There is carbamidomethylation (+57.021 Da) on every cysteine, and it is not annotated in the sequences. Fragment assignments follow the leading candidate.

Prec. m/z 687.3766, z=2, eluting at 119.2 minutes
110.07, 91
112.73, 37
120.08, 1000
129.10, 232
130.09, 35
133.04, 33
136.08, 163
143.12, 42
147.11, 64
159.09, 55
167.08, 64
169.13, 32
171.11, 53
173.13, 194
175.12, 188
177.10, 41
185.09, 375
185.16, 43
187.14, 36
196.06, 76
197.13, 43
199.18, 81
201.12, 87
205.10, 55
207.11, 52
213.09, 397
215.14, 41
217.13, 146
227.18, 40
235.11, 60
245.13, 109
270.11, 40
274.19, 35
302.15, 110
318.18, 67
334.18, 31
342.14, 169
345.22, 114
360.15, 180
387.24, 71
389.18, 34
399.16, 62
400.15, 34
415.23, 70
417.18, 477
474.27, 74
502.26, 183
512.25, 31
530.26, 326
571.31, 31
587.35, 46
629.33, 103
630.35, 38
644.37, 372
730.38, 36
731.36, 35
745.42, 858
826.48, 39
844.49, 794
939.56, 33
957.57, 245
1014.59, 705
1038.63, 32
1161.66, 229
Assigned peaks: 175.12 [y1+]; 274.19 [y2+]; 345.22 [y3+]; 474.27 [y4+]; 587.35 [y5+]; 644.37 [y6+]; 745.42 [y7+]; 844.49 [y8+]; 957.57 [y9+]; 1014.59 [y10+]; 1161.66 [y11+]; 213.09 [b2+]; 360.15 [b3+]; 417.18 [b4+]; 530.26 [b5+]; 629.33 [b6+]; 730.38 [b7+]; 826.48 [y8-H2O+]; 939.56 [y9-H2O+]; 342.14 [b3-H2O+]; 399.16 [b4-H2O+]; 512.25 [b5-H2O+]; 185.09 [a2+]; 389.18 [a4+]; 502.26 [a5+]; 143.12 [int GL-CO]; 171.11 [int GL]; 173.13 [int VT-CO]; 177.10 [int FG-CO]; 201.12 [int VT]; 205.10 [int FG]; 217.13 [int PF-CO]; 245.13 [int PF]; 302.15 [int PFG]; 318.18 [int FGL]; 415.23 [int PFGL]; 120.08 [F immonium]
Sequence: DPFGLVTGLEAVR (prob. 0.99)
Modifications: none
Mass error: +2.6 ppm
Share of listed intensity explained: 84%
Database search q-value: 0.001
Organism: Homo sapiens
Observed mass: 1372.739 Da
Specificity: one end was not made by the enzyme

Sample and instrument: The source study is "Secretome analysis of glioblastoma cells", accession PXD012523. Sample: Homo sapiens. Recorded for this sample: strain: LN308 glioblastoma cell line; material: conditioned medium (secretome); medium: serum-free DMEM; extract: ethanol-precipitated proteins, tryptic digest. Digested with trypsin. The mass spectrometer used was Q Exactive, with HCD as the fragmentation method.